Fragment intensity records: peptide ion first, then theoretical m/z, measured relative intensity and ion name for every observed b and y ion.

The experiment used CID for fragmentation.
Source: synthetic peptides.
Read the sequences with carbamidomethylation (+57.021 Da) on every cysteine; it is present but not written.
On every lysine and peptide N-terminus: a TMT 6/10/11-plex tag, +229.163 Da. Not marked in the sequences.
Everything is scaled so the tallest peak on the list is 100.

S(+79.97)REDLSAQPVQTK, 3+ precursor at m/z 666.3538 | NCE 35
303.195, int 3.0 (y3++)
341.660, int 1.0 (b3++)
352.729, int 3.0 (y4++)
376.276, int 14.0 (y1)
397.169, int 1.0 (b1)
399.173, int 4.0 (b4++)
401.255, int 29.0 (y5++)
455.715, int 4.0 (b5++)
465.285, int 4.0 (y6++)
477.323, int 25.0 (y2)
499.231, int 3.0 (b6++)
500.803, int 2.0 (y7++)
534.750, int 9.0 (b7++)
544.319, int 4.0 (y8++)
553.270, int 1.0 (b2)
598.779, int 89.0 (b8++)
600.861, int 5.0 (y9++)
605.382, int 41.0 (y3)
647.306, int 9.0 (b9++)
658.375, int 8.0 (y10++)
696.840, int 22.0 (b10++)
704.450, int 11.0 (y4)
760.869, int 16.0 (b11++)
797.339, int 4.0 (b4)
800.946, int 7.0 (y12++)
801.503, int 100.0 (y5)
910.423, int 3.0 (b5)
929.562, int 5.0 (y6)
1000.599, int 3.0 (y7)
1068.492, int 4.0 (b7)
1087.631, int 3.0 (y8)
1196.551, int 13.0 (b8)
1200.715, int 3.0 (y9)

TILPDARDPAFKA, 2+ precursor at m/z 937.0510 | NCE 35
331.218, int 9.0 (b1)
444.302, int 18.0 (b2)
447.313, int 4.0 (y2)
517.303, int 4.0 (y7++)
552.822, int 33.0 (y8++)
557.386, int 26.0 (b3)
594.381, int 4.0 (y3)
604.845, int 4.0 (b9++)
610.335, int 2.0 (y9++)
640.364, int 8.0 (b10++)
654.439, int 3.0 (b4)
658.862, int 7.0 (y10++)
665.418, int 5.0 (y4)
713.898, int 3.0 (b11++)
715.404, int 11.0 (y11++)
762.471, int 100.0 (y5)
769.466, int 69.0 (b5)
771.946, int 15.0 (y12++)
840.503, int 10.0 (b6)
877.498, int 15.0 (y6)
892.527, int 73.0 (b12++)
996.604, int 3.0 (b7)
1033.599, int 3.0 (y7)
1104.636, int 73.0 (y8)
1111.631, int 72.0 (b8)
1208.684, int 1.0 (b9)
1219.663, int 2.0 (y9)
1316.716, int 21.0 (y10)
1426.789, int 1.0 (b11)
1429.800, int 4.0 (y11)
1542.884, int 3.0 (y12)

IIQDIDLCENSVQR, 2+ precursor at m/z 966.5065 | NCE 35
343.254, int 24.0 (b1)
402.246, int 1.0 (y3)
456.338, int 19.0 (b2)
489.278, int 4.0 (y4)
584.397, int 16.0 (b3)
603.321, int 21.0 (y5)
699.424, int 87.0 (b4)
732.363, int 7.0 (y6)
812.508, int 19.0 (b5)
892.394, int 15.0 (y7)
927.535, int 90.0 (b6)
1005.478, int 100.0 (y8)
1040.619, int 18.0 (b7)
1120.505, int 27.0 (y9)
1200.650, int 9.0 (b8)
1233.589, int 71.0 (y10)
1329.692, int 14.0 (b9)
1348.616, int 24.0 (y11)
1443.735, int 5.0 (b10)
1476.675, int 20.0 (y12)
1530.767, int 3.0 (b11)
1589.759, int 46.0 (y13)
1629.836, int 4.0 (b12)
1757.894, int 8.0 (b13)

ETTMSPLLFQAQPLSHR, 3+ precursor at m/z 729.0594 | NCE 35
305.177, int 2.0 (y5++)
312.178, int 4.0 (y2)
359.213, int 2.0 (b1)
399.210, int 10.0 (y3)
404.725, int 2.0 (y7++)
460.260, int 11.0 (b2)
468.754, int 2.0 (y8++)
512.294, int 4.0 (y4)
542.288, int 15.0 (y9++)
561.308, int 7.0 (b3)
598.830, int 4.0 (y10++)
609.347, int 100.0 (y5)
655.372, int 1.0 (y11++)
692.349, int 16.0 (b4)
703.899, int 8.0 (y12++)
737.405, int 33.0 (y6)
747.415, int 3.0 (y13++)
779.381, int 47.0 (b5)
808.442, int 60.0 (y7)
812.935, int 1.0 (y14++)
876.433, int 2.0 (b6)
913.983, int 3.0 (y16++)
936.501, int 33.0 (y8)
989.518, int 67.0 (b7)
1006.030, int 6.0 (b16++)
1083.569, int 31.0 (y9)
1102.602, int 49.0 (b8)
1196.653, int 5.0 (y10)
1249.670, int 16.0 (b9)
1377.729, int 3.0 (b10)
1448.766, int 3.0 (b11)
1576.824, int 2.0 (b12)

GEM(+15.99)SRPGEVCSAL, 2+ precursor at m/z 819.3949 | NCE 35
287.192, int 5.0 (b1)
290.171, int 2.0 (y3)
416.234, int 32.0 (b2)
450.202, int 7.0 (y4)
494.748, int 1.0 (y9++)
538.264, int 3.0 (y10++)
545.263, int 26.0 (b8++)
549.270, int 8.0 (y5)
563.270, int 10.0 (b3)
594.798, int 9.0 (b9++)
611.781, int 3.0 (y11++)
650.302, int 4.0 (b4)
674.813, int 19.0 (b10++)
676.303, int 3.0 (y12++)
678.313, int 3.0 (y6)
718.329, int 42.0 (b11++)
753.848, int 100.0 (b12++)
806.403, int 22.0 (b5)
832.387, int 38.0 (y8)
903.456, int 1.0 (b6)
960.477, int 1.0 (b7)
988.488, int 11.0 (y9)
1075.520, int 13.0 (y10)
1089.520, int 10.0 (b8)
1188.588, int 10.0 (b9)
1222.555, int 16.0 (y11)
1351.598, int 2.0 (y12)

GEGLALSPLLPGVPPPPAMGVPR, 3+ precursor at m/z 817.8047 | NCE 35
412.726, int 3.0 (y8++)
461.252, int 2.0 (y9++)
509.779, int 26.0 (y10++)
586.340, int 2.0 (b4)
636.350, int 17.0 (y13++)
657.377, int 2.0 (b5)
727.392, int 2.0 (y7)
749.434, int 1.0 (y15++)
770.461, int 7.0 (b6)
797.961, int 1.0 (y16++)
824.445, int 2.0 (y8)
857.493, int 8.0 (b7)
921.497, int 2.0 (y9)
1018.550, int 100.0 (y10)
1067.630, int 6.0 (b9)
1180.714, int 35.0 (b10)
1271.693, int 5.0 (y13)
1433.857, int 10.0 (b13)

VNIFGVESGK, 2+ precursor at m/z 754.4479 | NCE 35
329.239, int 33.0 (b1)
376.276, int 20.0 (y1)
433.297, int 16.0 (y2)
443.282, int 62.0 (b2)
476.769, int 1.0 (y7++)
520.329, int 62.0 (y3)
556.366, int 54.0 (b3)
590.332, int 2.0 (y9++)
649.372, int 54.0 (y4)
703.434, int 62.0 (b4)
748.440, int 18.0 (y5)
760.456, int 19.0 (b5)
805.462, int 77.0 (y6)
859.524, int 37.0 (b6)
952.530, int 100.0 (y7)
988.567, int 49.0 (b7)
1065.614, int 25.0 (y8)
1075.599, int 14.0 (b8)
1132.620, int 9.0 (b9)
1179.657, int 73.0 (y9)

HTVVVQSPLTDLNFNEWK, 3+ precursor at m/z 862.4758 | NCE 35
333.710, int 3.4 (b4++)
367.229, int 1.7 (b1)
376.276, int 62.1 (y1)
383.245, int 1.7 (b5++)
447.274, int 5.2 (b6++)
468.277, int 3.4 (b2)
476.758, int 6.9 (y5++)
490.790, int 8.6 (b7++)
533.780, int 5.2 (y6++)
539.316, int 3.4 (b8++)
562.355, int 60.4 (y2)
567.345, int 12.1 (b3)
590.322, int 6.9 (y7++)
595.858, int 8.6 (b9++)
646.382, int 19.0 (b10++)
647.835, int 6.9 (y8++)
666.414, int 24.1 (b4)
691.398, int 34.5 (y3)
698.359, int 13.8 (y9++)
703.896, int 100.0 (b11++)
754.901, int 8.6 (y10++)
760.438, int 67.2 (b12++)
765.482, int 20.7 (b5)
803.427, int 53.5 (y11++)
805.441, int 58.6 (y4)
817.459, int 89.6 (b13++)
846.943, int 19.0 (y12++)
890.993, int 87.9 (b14++)
893.541, int 20.7 (b6)
910.973, int 8.6 (y13++)
948.015, int 27.6 (b15++)
952.509, int 39.6 (y5)
960.507, int 10.3 (y14++)
980.573, int 41.4 (b7)
1010.041, int 5.2 (y15++)
1012.536, int 94.8 (b16++)
1059.575, int 1.7 (y16++)
1066.552, int 46.6 (y6)
1077.625, int 13.8 (b8)
1105.576, int 77.6 (b17++)
1179.636, int 15.5 (y7)
1190.709, int 8.6 (b9)
1291.757, int 3.4 (b10)
1294.663, int 13.8 (y8)
1395.711, int 6.9 (y9)
1406.784, int 3.4 (b11)
1519.868, int 1.7 (b12)
1605.847, int 3.4 (y11)

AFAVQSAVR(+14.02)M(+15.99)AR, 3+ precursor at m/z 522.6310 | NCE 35
175.119, int 12.0 (y1)
197.099, int 3.0 (y3++)
246.156, int 10.0 (y2)
301.207, int 15.0 (b1)
367.211, int 3.0 (y6++)
393.191, int 17.0 (y3)
410.727, int 5.0 (y7++)
448.276, int 100.0 (b2)
474.756, int 3.0 (y8++)
559.809, int 11.0 (y10++)
563.308, int 1.0 (y4)
587.351, int 20.0 (b9++)
618.381, int 83.0 (b4)
633.343, int 37.0 (y11++)
660.868, int 27.0 (b10++)
662.377, int 5.0 (y5)
696.387, int 47.0 (b11++)
733.414, int 4.0 (y6)
746.440, int 29.0 (b5)
820.446, int 1.0 (y7)
833.472, int 8.0 (b6)
904.509, int 8.0 (b7)
1003.577, int 4.0 (b8)